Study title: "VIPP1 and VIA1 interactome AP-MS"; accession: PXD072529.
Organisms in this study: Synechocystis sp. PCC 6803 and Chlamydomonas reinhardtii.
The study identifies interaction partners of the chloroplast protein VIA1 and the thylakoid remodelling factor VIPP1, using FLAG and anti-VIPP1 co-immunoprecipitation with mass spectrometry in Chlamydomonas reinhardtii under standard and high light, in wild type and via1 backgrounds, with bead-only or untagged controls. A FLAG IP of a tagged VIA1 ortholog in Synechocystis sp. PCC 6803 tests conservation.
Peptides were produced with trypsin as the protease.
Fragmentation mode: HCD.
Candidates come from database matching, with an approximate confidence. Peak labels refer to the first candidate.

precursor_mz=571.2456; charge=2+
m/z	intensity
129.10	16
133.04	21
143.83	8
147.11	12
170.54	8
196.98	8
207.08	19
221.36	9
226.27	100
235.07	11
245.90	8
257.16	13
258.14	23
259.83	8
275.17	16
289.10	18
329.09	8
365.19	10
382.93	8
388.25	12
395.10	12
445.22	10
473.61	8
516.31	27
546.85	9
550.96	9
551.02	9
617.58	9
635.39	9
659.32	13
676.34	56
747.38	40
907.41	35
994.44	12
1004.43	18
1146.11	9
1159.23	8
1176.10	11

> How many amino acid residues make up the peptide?
Number of residues: 10.

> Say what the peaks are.
y1 +K: 147.11
y2 +Q: 275.17
y3 +L: 388.25
y5 +GA: 516.31
y6 +C[+57.0215]: 676.34
y7 +A: 747.38
y8 +C[+57.0215]: 907.41
y9 +S: 994.44
b2 +M[+15.9949]S: 235.07
b3 +C[+57.0215]: 395.10
y1-H2O: 129.10
y2-H2O: 257.16
y2-NH3: 258.14
y6-NH3: 659.32
a2: 207.08
internal-AC[+57.0215]G: 289.10
imm. C(cam): 133.04

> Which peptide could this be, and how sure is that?
  M[+15.9949]SC[+57.0215]AC[+57.0215]GALQK (almost certain)

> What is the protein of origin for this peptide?
Low-CO2 inducible protein LCIC (LciC, Q75NZ1, Chlamydomonas reinhardtii), residues 199 to 208.

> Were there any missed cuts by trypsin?
No, none.